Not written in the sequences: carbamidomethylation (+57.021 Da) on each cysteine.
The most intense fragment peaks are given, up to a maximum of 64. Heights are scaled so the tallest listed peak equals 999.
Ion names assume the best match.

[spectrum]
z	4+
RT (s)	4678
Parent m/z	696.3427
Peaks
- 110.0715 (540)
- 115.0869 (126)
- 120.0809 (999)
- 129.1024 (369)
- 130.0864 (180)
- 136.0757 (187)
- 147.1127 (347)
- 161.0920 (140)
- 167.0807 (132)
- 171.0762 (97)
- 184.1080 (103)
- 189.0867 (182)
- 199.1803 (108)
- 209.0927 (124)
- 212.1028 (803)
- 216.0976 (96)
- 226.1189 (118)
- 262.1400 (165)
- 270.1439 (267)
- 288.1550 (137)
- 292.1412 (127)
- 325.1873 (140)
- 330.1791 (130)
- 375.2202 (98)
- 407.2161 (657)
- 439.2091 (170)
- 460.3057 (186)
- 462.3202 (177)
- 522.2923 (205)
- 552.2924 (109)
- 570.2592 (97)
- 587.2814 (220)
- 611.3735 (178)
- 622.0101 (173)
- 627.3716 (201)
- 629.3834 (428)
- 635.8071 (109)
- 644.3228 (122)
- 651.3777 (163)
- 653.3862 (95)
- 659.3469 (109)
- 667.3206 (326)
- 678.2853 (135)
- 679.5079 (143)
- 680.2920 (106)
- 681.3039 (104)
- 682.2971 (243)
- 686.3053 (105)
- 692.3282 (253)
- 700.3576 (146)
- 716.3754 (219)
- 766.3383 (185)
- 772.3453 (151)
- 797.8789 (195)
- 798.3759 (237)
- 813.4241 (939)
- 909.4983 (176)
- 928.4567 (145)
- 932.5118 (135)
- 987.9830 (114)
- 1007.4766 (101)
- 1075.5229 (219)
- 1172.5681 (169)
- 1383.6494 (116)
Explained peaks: 147.1127 = y_1 +K; 262.1400 = y_2 +D; 375.2202 = y_3 +L; 522.2923 = y_4 +F; 659.3469 = y_5 +H; 330.1791 = y_5²⁺; 716.3754 = y_6 +G; 813.4241 = y_7 +P; 407.2161 = y_7²⁺; 928.4567 = y_8 +D; 1075.5229 = y_9 +F; 700.3576 = y_12²⁺ +PNI; 189.0867 = b_2 +TS; 288.1550 = b_3 +V; 1172.5681 = b_10; 1383.6494 = b_12 +PN; 692.3282 = b_12²⁺; 797.8789 = b_14²⁺ +PN; 129.1024 = y_1-H2O; 130.0864 = y_1-NH3; 171.0762 = b_2-H2O; 270.1439 = b_3-H2O; 1007.4766 = b_9-H2O; 161.0920 = a_2; 184.1080 = internal PN-CO; 212.1028 = internal PN; 292.1412 = internal PGH; 325.1873 = internal PNI; 439.2091 = internal PGHF; 552.2924 = internal PGHFL; 587.2814 = internal PNIFD; 667.3206 = internal PGHFLD; 110.0715 = imm. H; 120.0809 = imm. F; 798.3759 = b_14²⁺+i
Peptide matches:
#1 TSVLHDDKEFPNPNIFDPGHFLDK | 99%
PTMs: none; Mass error: +0.7 ppm; Bonds covered: 14 of 23; Protein match: Cytochrome P450 2C8 (CYP2C8, P10632)

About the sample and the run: Derived from Homo sapiens. Conditions of this sample: material: liver tissue; method: LC-MS/MS, Q Exactive HF. Tandem mass spectra were obtained by HCD.